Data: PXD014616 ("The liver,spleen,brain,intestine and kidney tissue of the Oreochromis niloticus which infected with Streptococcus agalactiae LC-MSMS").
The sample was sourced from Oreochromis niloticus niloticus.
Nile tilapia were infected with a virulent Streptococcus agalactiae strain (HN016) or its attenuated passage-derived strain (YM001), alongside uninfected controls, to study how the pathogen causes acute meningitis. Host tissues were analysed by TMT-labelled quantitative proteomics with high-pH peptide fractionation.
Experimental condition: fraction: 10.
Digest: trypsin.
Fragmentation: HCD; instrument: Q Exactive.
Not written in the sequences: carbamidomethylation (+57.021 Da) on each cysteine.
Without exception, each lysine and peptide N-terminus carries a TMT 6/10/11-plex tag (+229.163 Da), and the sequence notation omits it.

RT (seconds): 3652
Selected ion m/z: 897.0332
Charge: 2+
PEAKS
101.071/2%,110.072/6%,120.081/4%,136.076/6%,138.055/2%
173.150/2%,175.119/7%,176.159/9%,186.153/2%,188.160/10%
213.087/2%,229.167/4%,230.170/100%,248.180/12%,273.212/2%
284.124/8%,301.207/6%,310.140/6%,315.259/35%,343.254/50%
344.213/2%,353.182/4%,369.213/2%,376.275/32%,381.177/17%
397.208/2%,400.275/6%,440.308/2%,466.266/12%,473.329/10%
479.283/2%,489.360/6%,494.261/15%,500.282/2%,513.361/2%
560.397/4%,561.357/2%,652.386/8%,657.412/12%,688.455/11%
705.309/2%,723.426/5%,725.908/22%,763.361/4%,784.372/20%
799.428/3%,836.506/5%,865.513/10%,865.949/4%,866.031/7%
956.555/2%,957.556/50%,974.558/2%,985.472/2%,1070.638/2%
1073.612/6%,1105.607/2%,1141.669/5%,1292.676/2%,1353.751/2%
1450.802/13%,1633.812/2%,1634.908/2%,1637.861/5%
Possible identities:
- LPPDAIPGDQALK (firm, 99%)
Chemical formula: C76[13C]8H139N17[15N]2O23; Theoretical neutral mass: 1792.0500 Da; Precursor error: +1.0 ppm; Bond coverage: 9 of 12; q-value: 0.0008; Protein's organism: Oreochromis niloticus; Observed mass: 1792.052 Da
Peak assignments: 101.071 imm(Q) | 213.087 int PD | 230.170 intact tag | 284.124 int PDA | 310.140 int PPD | 315.259 a1 | 343.254 b1 | 376.275 y1 | 381.177 int PPDA | 397.208 int PDAI | 440.308 b2 | 479.283 y7++ | 489.360 y2 | 494.261 int PPDAI | 560.397 y3 | 652.386 b4 | 688.455 y4 | 723.426 b5 | 725.908 y12++ | 836.506 b6 | 957.556 y7 | 1070.638 y8 | 1105.607 b9 | 1141.669 y9 | 1353.751 y11 | 1450.802 y12